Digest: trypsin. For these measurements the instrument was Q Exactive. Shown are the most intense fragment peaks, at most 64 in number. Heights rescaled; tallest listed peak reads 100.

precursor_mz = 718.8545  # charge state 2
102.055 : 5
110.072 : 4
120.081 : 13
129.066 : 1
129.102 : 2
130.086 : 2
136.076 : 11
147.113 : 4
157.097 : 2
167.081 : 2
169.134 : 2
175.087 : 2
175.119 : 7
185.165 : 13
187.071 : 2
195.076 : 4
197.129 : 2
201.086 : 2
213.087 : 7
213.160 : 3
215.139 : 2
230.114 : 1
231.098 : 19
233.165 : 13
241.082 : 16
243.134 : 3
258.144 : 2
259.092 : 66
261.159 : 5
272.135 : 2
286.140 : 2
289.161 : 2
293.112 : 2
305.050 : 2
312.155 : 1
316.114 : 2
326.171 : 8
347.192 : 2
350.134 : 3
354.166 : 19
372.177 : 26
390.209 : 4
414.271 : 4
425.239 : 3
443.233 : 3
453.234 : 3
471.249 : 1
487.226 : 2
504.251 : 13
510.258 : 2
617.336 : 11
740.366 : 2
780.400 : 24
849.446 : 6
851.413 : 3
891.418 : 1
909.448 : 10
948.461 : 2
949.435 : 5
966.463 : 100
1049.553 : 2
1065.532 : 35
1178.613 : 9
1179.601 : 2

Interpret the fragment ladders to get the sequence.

The neutral mass is 1435.694 Da for the 2+ precursor at m/z 718.8545.

y series, C-terminal end first, starting from the mass of water plus a proton (19.018):
y1 175.119: +156.101 = R
y2 289.161: +114.042 = N
y3 390.209: +101.048 = T
y4 504.251: +114.042 = N
y5 617.336: +113.085 = L/I
y6 780.400: +163.064 = Y
y7 909.448: +129.048 = E
y8 966.463: +57.015 = G
y9 1065.532: +99.069 = V
y10 1178.613: +113.081 = L/I
Difference between MH+ and the last y ion: 258.09 = maybe E + E

Here is the b series, read from the N-terminus and starting from a proton (1.007):
b2 259.092: +258.085 = maybe E + E
b3 372.177: +113.085 = L/I
b4 471.249: +99.072 = V

Partial sequence: <gap 258.085>LVGEYLNTNR. L = Leu or Ile.

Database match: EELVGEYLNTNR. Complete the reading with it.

EE weighs 258.085, for the gap of 258.085.
Calculated mass 1435.694 Da; observed 1435.694 Da.

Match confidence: secure, 99%
Fragment ions: 102.06 [a1] | 129.10 [int VG-CO] | 136.08 [Y immonium] | 157.10 [int VG] | 175.12 [y1] | 185.17 [int LV-CO] | 187.07 [int GE] | 213.16 [int LV] | 215.14 [int EL-CO] | 231.10 [a2] | 241.08 [b2-H2O] | 243.13 [int EL] | 259.09 [b2] | 272.14 [y2-NH3] | 286.14 [int VGE] | 289.16 [y2] | 293.11 [int EY] | 350.13 [int GEY] | 354.17 [b3-H2O] | 372.18 [b3] | 390.21 [y3] | 453.23 [b4-H2O] | 471.25 [b4] | 487.23 [y4-NH3] | 504.25 [y4] | 510.26 [b5-H2O] | 617.34 [y5] | 780.40 [y6] | 909.45 [y7] | 948.46 [y8-H2O] | 949.44 [y8-NH3] | 966.46 [y8] | 1065.53 [y9] | 1178.61 [y10]